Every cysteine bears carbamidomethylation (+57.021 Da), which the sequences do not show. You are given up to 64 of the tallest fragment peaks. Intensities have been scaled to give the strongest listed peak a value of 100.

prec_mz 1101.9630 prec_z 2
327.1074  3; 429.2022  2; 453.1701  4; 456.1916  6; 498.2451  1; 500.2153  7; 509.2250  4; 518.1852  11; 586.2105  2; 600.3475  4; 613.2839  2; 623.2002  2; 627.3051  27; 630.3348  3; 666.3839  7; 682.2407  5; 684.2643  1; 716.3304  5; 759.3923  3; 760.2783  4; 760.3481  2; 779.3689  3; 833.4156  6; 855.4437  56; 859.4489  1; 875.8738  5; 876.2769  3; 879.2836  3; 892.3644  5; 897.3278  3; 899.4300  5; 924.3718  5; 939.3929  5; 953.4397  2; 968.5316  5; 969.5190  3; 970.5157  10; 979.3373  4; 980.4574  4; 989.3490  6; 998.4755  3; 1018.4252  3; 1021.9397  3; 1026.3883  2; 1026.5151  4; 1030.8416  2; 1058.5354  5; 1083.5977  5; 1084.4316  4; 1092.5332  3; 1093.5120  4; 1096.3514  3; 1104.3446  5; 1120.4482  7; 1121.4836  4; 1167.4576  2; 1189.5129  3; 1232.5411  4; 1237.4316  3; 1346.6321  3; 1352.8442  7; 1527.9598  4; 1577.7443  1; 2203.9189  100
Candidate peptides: {"GFNHPCGCFCEPLPGDPNK": 0.60}
Peak labels:
y6: 627.3051
b4: 456.1916
b10: 1237.4316

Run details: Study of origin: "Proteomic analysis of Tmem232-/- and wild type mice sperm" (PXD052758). The biological material was derived from Mus musculus. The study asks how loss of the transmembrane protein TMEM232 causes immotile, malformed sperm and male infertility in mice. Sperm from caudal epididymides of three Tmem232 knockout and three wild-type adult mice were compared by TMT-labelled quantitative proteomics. Experimental condition: material: sperm from caudal epididymis; time: 8 weeks old; multiplexed genotypes: Tmem232 knockout and wild type. Peptides were produced with trypsin as the protease. Instrument: timsTOF Pro. Peaks come from MaxQuant's processed lists, in which most multiply charged fragments are given as 1+.